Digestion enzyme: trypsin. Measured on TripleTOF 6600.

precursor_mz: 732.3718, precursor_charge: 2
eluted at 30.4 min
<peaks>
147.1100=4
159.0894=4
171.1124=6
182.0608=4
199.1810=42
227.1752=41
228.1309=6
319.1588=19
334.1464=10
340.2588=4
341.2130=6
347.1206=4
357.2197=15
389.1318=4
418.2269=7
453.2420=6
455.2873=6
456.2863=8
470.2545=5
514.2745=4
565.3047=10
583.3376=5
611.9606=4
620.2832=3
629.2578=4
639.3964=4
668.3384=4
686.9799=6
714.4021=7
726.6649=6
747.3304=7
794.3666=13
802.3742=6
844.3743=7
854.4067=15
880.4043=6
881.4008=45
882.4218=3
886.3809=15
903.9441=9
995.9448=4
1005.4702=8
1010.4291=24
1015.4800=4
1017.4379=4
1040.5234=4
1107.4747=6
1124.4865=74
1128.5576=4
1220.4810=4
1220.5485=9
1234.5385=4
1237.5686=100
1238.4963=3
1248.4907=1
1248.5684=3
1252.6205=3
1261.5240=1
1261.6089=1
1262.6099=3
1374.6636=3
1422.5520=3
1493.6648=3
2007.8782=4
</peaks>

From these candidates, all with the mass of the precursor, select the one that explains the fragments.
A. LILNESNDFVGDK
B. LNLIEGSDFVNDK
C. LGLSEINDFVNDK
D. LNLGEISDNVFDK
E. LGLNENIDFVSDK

A, namely LILNESNDFVGDK.

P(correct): 99%
Peak annotations: y1 (147.1100); a2 (199.1810); b2 (227.1752); y3 (319.1588); b3 (340.2588); y4 (418.2269); y5 (565.3047); b5 (583.3376); y7 (794.3666); y8 (881.4008); b8-NH3 (882.4218); y9 (1010.4291); y10-NH3 (1107.4747); y10 (1124.4865); b10-NH3 (1128.5576); y11-NH3 (1220.5485); y11 (1237.5686)